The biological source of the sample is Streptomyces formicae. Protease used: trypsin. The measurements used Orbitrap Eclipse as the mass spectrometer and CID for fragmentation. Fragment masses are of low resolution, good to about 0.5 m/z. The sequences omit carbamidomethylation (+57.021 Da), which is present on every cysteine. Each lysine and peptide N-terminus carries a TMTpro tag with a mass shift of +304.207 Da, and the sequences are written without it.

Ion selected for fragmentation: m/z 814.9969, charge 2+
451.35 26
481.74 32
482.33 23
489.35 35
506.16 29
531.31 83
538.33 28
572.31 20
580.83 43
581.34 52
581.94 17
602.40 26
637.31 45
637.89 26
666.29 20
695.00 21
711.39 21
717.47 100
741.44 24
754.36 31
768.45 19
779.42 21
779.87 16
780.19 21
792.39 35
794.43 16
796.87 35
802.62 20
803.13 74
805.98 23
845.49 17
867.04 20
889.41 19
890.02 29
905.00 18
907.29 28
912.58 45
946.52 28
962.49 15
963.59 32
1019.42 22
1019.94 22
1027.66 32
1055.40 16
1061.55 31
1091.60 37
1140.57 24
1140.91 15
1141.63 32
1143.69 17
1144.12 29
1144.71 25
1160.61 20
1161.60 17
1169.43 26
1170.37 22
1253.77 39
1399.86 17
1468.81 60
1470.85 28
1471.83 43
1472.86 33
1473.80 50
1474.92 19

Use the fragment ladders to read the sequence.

A neutral mass of 1627.979 Da follows from the precursor at m/z 814.9969 with charge 2+.

Stepping through the y ions from the C-terminus, beginning from water plus a proton (19.018):
y1 451.35: +432.33 = K(+304.21)
y2 538.33: +86.98 = S
y3 666.29: +127.96 = Q
y5 912.58: +246.29 = possibly D + M, or F + V, or M(+15.99) + V (order not shown)
y6 1027.66: +115.08 = D
y7 1140.57: +112.91 = L/I
y8 1253.77: +113.20 = L/I
Last y ion to whole peptide (MH+): 375.22 = A with the terminal +304.21

b series, N-terminal end first, starting from the mass of a proton (1.007):
b2 489.35: +488.34 = possibly A + L/I, or P + S, after taking off the terminal +304.21 (order not shown)
b3 602.40: +113.05 = L/I
b4 717.47: +115.07 = D
b6 963.59: +246.12 = possibly D + M, or F + V, or M(+15.99) + V (order not shown)
b7 1091.60: +128.01 = Q
Gap from the last b ion to MH+ - H2O: 519.38 = possibly K(+304.21) + S (order not shown)

Combined: ALLD(246.12 Da)QSK. These steps give only the mass of each gap. Each L may be isoleucine.

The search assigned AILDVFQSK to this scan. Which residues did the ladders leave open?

VF accounts for the 246.12 gap (calc. 246.137).
Peptide mass: 1627.979 Da (calculated).

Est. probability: 99%
Peak assignments:
451.35: y1
489.35: b2
538.33: y2
602.40: b3
666.29: y3
717.47: b4
805.98: precursor-H2O^2
912.58: y5
963.59: b6
1027.66: y6
1091.60: b7
1140.57: y7
1160.61: b8-H2O
1161.60: b8-H2O iso1
1253.77: y8